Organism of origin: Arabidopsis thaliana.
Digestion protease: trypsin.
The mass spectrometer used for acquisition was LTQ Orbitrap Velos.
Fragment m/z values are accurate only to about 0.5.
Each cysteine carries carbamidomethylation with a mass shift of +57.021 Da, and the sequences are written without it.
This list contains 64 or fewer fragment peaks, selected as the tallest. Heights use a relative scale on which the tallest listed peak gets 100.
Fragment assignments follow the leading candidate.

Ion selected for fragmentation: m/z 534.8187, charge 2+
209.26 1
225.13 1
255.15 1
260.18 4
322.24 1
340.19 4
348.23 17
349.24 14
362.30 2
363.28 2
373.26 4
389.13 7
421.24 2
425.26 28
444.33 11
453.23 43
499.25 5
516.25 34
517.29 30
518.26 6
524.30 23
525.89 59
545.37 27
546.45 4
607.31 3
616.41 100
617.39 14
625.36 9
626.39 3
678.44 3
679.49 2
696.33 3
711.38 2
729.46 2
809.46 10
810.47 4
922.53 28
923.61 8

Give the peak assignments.
m/z 260.18: y2
m/z 373.26: y3
m/z 444.33: y4
m/z 545.37: y5
m/z 616.41: y6
m/z 729.46: y7
m/z 225.13: b2
m/z 340.19: b3
m/z 453.23: b4
m/z 524.30: b5
m/z 625.36: b6
m/z 696.33: b7
m/z 809.46: b8
m/z 922.53: b9
m/z 322.24: b3-H2O
m/z 607.31: b6-H2O
m/z 678.44: b7-H2O
m/z 425.26: a4
m/z 525.89: precursor-H2O 2+
m/z 546.45: y5 M+1
m/z 617.39: y6 M+1
m/z 626.39: b6 M+1
m/z 679.49: b7-H2O M+1
m/z 810.47: b8 M+1
m/z 923.61: b9 M+1

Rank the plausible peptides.
(-17.03)-QIDIATALIK
How sure: 99%

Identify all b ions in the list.
b2, b3, b4, b5, b6, b7, b8 and b9.

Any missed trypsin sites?
No missed cleavages.